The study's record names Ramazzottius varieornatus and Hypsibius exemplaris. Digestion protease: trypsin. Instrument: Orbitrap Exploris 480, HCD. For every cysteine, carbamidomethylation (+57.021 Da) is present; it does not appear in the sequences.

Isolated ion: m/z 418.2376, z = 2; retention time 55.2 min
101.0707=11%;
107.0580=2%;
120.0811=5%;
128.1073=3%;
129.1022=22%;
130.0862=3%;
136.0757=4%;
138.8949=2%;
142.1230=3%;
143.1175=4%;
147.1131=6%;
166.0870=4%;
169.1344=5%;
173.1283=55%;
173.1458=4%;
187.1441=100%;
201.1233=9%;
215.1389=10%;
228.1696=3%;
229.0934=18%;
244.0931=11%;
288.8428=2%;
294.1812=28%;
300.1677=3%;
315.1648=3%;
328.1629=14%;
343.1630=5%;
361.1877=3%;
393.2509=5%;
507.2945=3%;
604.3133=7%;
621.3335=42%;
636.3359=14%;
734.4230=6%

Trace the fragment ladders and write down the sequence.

Precursor (2+) at m/z 418.2376: neutral mass 834.461 Da.

y series, C-terminal end first, starting from the mass of water plus a proton (19.018):
y1 147.1131: +128.0953 = K
y2 294.1812: +147.0681 = F
y3 393.2509: +99.0697 = V
y4 507.2945: +114.0436 = N
y5 621.3335: +114.0390 = N
y6 734.4230: +113.0895 = L/I
Final y -> MH+: 101.04 = T

Answer: the peptide is TINNVFK, with calculated mass 834.460 Da. The masses do not tell L from I, so that choice is not read from the ladders.

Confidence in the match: almost certain, 99%
Identified fragments:
Imm-F	120.0811
y1-H2O	129.1022
y1-NH3	130.0862
y1	147.1131
a2	187.1441
b2	215.1389
internal NN	229.0934
y2	294.1812
internal NNV	328.1629
internal NVF	361.1877
y3	393.2509
y4	507.2945
y5-NH3	604.3133
y5	621.3335
y6	734.4230